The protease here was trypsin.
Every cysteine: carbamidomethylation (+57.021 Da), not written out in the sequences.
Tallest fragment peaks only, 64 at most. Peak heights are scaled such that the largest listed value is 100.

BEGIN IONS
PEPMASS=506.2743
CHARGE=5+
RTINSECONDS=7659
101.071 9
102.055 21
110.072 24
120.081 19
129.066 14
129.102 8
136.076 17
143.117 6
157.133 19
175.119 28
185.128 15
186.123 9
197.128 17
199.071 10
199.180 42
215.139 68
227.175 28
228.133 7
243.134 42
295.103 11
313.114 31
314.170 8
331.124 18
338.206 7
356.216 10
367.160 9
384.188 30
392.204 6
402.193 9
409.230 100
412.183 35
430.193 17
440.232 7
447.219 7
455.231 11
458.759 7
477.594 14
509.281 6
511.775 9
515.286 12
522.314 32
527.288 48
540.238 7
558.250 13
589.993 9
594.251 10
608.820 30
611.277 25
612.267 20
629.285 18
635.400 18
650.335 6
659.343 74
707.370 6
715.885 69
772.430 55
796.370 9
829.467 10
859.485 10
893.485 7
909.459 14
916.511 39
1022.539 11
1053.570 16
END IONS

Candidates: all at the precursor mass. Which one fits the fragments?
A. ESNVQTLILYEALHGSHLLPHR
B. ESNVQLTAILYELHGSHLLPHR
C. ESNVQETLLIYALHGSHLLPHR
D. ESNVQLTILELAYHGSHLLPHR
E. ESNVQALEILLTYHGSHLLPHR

The answer is ESNVQALEILLTYHGSHLLPHR, option E.

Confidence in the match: very strong
Explained peaks:
101.071 → Imm-Q
102.055 → a1
110.072 → Imm-H
136.076 → Imm-Y
157.133 → internal AL-CO
175.119 → y1
185.128 → internal AL
197.128 → internal LT-H2O
199.071 → b2-H2O
199.180 → internal IL-CO
215.139 → internal LT
227.175 → internal IL
228.133 → internal VQ
243.134 → internal LE
313.114 → b3-H2O
314.170 → internal ALE
331.124 → b3
338.206 → internal LEI-H2O
356.216 → internal LEI
392.204 → y3-NH3
409.230 → y3
412.183 → b4-H2O
430.193 → b4
458.759 → y8 2+
477.594 → y12 3+
515.286 → y13 3+
522.314 → y4
527.288 → y9 2+
540.238 → b5-H2O
558.250 → b5
608.820 → y10 2+
611.277 → b6-H2O
612.267 → b6-NH3
629.285 → b6
635.400 → y5
650.335 → y11-H2O 2+
659.343 → y11 2+
707.370 → y12-NH3 2+
715.885 → y12 2+
772.430 → y13 2+
859.485 → y7
893.485 → y15 2+
916.511 → y8
1053.570 → y9